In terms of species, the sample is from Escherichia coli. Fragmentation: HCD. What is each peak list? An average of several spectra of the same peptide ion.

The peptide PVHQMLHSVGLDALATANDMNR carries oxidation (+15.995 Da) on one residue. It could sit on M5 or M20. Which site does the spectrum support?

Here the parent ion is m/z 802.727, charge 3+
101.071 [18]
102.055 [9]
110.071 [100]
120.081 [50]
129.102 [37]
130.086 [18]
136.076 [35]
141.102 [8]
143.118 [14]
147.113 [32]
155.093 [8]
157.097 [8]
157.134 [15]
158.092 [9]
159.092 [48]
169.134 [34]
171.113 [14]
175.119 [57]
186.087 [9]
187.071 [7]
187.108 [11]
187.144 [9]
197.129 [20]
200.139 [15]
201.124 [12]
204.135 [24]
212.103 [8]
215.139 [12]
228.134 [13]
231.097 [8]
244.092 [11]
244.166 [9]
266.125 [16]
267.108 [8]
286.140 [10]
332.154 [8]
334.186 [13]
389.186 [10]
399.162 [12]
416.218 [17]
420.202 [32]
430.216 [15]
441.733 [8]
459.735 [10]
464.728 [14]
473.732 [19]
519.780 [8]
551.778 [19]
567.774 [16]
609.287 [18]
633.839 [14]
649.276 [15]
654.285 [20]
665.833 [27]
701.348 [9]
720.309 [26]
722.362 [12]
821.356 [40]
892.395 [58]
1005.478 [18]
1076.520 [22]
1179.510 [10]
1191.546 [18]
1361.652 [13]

The modification lies on M5, hence PVHQM[+15.9949]LHSVGLDALATANDMNR. The modification must be on M5, not on M20, to fit y3 at 420.202, y7 at 821.356 and y8 at 892.395.

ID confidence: high, 99%
Fragment annotation: {"175.119": "y1", "420.202": "y3", "649.276": "y5", "720.309": "y6", "821.356": "y7", "892.395": "y8", "1005.478": "y9", "1076.520": "y10", "1191.546": "y11", "1361.652": "y13", "197.129": "b2", "334.186": "b3", "609.287": "b5", "722.362": "b6", "430.216": "b7++", "473.732": "b8++", "551.778": "b10++", "665.833": "b12++", "701.348": "b13++", "158.092": "y1-NH3", "464.728": "b8-H2O++", "169.134": "a2", "129.102": "VG-CO internal", "143.118": "GL-CO internal", "157.097": "VG internal", "171.113": "GL internal", "186.087": "AN internal", "187.071": "DA internal", "187.108": "SV internal", "266.125": "HQ internal", "286.140": "GLD internal", "389.186": "QM[+15.9949]L internal", "101.071": "Q immonium", "110.071": "H immonium"}